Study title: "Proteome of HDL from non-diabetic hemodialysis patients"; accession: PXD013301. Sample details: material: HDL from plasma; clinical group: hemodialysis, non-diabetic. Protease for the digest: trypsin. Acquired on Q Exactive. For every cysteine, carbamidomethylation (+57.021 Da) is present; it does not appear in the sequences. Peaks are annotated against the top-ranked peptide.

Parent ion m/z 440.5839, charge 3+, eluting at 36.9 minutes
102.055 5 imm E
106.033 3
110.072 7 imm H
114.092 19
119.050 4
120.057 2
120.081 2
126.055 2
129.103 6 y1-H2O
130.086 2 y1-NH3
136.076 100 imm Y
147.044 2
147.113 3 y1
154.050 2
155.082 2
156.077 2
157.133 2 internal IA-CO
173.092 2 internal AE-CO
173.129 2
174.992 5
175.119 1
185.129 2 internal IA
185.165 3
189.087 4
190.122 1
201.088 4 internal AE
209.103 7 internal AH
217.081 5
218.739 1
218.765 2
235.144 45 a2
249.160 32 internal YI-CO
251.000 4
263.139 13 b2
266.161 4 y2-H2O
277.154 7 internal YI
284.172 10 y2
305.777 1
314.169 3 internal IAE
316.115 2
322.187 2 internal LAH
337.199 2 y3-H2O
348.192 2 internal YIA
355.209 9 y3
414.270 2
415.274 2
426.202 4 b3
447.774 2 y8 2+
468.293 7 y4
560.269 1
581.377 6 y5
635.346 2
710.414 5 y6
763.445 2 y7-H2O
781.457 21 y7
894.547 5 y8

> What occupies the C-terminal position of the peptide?
K, lysine.

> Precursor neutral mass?
Mass (neutral) 1318.730 Da, computed as (m/z − 1.00728) × 3.

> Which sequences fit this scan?
1) YVYIAELLAHK: very high, 99%

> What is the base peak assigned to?
Assignment for m/z 136.076: imm Y, i.e. the immonium ion of tyrosine.